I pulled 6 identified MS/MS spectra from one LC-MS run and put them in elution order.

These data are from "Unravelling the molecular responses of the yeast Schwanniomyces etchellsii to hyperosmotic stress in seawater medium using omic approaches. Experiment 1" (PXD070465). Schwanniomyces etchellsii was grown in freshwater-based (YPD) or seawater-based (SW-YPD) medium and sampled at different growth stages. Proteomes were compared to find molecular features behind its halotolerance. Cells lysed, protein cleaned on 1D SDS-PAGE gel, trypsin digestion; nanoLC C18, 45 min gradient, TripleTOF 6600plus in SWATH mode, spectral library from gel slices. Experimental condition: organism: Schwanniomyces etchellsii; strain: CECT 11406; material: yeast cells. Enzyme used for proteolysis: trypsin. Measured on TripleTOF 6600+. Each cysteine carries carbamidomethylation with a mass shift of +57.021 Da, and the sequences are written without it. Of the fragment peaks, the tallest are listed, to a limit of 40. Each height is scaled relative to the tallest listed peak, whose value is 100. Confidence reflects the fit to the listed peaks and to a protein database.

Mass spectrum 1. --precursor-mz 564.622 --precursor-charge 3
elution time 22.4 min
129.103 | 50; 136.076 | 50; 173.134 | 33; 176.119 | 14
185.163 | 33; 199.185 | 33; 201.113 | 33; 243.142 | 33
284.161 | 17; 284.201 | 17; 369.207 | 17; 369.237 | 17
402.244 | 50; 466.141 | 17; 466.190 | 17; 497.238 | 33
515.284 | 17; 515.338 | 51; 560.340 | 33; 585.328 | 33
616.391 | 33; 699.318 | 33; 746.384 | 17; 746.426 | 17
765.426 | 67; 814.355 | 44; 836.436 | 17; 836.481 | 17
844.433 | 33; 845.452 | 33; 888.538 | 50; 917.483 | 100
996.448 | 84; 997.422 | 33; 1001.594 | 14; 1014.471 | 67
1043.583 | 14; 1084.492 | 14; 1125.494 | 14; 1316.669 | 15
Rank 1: AAHGFSGADLSYIVQR
Confidence: strong
PTMs: none; Elemental formula: C75H114N22O23; Theoretical neutral mass: 1690.8427 Da
What each peak is: imm(Y) 136.076, y3 402.244, y4 515.338, b8 699.318, y6 765.426, b9 814.355, b11-H2O 996.448, b11 1014.471

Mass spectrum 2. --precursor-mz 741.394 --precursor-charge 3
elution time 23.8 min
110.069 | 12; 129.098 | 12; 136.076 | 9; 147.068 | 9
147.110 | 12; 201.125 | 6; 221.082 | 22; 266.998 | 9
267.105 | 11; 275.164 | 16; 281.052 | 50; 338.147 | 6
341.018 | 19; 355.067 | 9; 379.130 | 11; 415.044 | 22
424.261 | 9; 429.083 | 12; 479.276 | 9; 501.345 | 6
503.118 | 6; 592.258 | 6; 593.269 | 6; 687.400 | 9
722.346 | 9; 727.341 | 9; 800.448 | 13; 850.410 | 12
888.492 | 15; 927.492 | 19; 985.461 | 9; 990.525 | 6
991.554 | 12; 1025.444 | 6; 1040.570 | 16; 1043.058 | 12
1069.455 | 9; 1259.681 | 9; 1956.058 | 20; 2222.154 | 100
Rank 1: HEAAEALGALGDKESLELLQK
Confidence: strong
PTMs: none; Elemental formula: C96H160N26O34; Theoretical neutral mass: 2221.1590 Da
What each peak is: imm(H) 110.069, y1 147.110, b2 267.105, b3 338.147, y4 501.345, b7 722.346, b9 850.410, y20²⁺ 1043.058, y11 1259.681, y19 1956.058, precursor 2222.154

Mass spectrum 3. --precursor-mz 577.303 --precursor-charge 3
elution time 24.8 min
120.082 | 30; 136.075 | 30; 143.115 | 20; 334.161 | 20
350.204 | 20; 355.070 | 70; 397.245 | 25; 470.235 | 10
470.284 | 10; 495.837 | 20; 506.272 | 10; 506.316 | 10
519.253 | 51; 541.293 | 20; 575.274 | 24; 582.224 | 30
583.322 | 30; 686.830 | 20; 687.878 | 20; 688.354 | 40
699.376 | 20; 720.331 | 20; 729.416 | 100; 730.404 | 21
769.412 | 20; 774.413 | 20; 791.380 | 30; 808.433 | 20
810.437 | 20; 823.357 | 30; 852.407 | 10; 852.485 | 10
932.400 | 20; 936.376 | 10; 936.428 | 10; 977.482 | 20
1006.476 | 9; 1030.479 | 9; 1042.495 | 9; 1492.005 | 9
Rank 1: AVPLAMGLVSASNPQM[Oxidation]K
Confidence: strong
PTMs: oxidation on M16; Elemental formula: C74H128N20O23S2; Theoretical neutral mass: 1728.8903 Da
What each peak is: a2 143.115, y4 519.253, b6 583.322, y6 720.331, y7 791.380, b9 852.485, y9 977.482

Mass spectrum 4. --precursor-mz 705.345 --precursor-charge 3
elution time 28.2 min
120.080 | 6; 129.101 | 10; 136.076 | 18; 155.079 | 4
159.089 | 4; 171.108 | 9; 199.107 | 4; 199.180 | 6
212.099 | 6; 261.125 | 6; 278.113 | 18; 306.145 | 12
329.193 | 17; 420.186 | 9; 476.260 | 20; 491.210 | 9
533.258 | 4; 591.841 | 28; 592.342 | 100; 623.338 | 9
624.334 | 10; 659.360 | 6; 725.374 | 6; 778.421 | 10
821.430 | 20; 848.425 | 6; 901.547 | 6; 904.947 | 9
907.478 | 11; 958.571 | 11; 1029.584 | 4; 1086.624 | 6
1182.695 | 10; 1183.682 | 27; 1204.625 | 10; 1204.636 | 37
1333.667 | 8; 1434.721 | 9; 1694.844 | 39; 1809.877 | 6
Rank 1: AAYNPYTEPSLEIFAYHK
Confidence: strong
PTMs: none; Elemental formula: C100H140N22O29; Theoretical neutral mass: 2113.0157 Da
What each peak is: imm(F) 120.080, y1-H2O 129.101, imm(Y) 136.076, b3 306.145, b4 420.186, int PYTE 491.210, y6 778.421, y15²⁺ 904.947, y7 907.478, y10 1204.636, y11 1333.667, y12 1434.721, y14 1694.844

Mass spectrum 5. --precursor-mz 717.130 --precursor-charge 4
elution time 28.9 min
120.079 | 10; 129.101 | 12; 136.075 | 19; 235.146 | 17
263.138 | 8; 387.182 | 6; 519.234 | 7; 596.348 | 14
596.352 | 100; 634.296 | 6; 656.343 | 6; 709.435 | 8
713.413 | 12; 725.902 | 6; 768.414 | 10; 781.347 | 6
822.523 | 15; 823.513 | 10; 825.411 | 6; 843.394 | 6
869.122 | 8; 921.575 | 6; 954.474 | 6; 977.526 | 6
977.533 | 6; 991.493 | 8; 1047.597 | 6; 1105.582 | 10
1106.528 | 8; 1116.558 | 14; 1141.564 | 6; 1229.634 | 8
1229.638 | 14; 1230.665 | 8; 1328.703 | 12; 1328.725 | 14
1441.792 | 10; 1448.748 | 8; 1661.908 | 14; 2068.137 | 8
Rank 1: YVYAHFPINVNVVEKDGDKFIEIR
Confidence: strong
PTMs: none; Elemental formula: C134H201N33O37; Theoretical neutral mass: 2864.4861 Da
What each peak is: imm(F) 120.079, imm(Y) 136.075, a2 235.146, b2 263.138, int YAHF 519.234, b5 634.296, b6 781.347, y8 977.533, b8 991.493, y12 1448.748, y14 1661.908, y18-NH3 2068.137
Probably co-isolated: TALADSLKNSDLVIIPAGVPR (3+), giving y6 596.348, y7 709.435, b12 1229.634, b13 1328.703

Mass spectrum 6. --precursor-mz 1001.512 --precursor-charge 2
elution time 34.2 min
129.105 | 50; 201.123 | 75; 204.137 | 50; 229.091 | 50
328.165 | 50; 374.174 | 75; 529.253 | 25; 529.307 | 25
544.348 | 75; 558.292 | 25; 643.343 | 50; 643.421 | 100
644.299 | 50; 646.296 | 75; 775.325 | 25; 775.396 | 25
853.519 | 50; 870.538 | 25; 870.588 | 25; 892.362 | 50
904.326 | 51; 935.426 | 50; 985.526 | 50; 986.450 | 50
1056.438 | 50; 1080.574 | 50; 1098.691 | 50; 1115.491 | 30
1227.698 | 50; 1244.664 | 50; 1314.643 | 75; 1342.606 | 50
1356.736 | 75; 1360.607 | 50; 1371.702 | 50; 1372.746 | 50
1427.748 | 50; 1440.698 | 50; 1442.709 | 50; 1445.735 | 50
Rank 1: EMISNAEELDQVVQLVGK
Confidence: strong
PTMs: none; Elemental formula: C85H144N22O31S; Theoretical neutral mass: 2001.0089 Da
What each peak is: y2 204.137, b3 374.174, y5 544.348, y6 643.421, b6 646.296, b7 775.325, y8-NH3 853.519, y8 870.538, y11 1227.698, b12-NH3 1342.606, y12 1356.736, y13 1427.748